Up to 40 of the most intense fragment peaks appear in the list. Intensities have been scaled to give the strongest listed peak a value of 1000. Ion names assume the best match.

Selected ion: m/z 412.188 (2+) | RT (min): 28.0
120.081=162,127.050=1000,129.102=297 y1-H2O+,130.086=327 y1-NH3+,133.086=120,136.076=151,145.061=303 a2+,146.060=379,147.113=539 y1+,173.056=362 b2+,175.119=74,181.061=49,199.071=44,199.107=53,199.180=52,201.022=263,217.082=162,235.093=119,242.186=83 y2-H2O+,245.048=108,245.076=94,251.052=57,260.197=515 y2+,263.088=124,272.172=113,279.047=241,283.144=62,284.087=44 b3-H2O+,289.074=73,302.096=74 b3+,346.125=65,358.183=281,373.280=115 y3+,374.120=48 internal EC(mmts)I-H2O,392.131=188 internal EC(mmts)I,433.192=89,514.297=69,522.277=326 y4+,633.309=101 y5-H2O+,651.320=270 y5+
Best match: GDEC(mmts)ILK
How sure: 99%
Competing matches: none in contention
PTMs: methylthio (MMTS) blocking on C4; Intensity explained: 47%; Backbone bonds with an ion: 5 of 6; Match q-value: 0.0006; Organism: Homo sapiens; Neutral mass: 822.361 Da; Order not shown by the fragments: G1-D2

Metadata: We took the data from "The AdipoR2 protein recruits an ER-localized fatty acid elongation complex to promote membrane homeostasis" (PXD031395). The study's record names Caenorhabditis elegans and Homo sapiens. The protease here was trypsin. The peptide ions were fragmented by HCD.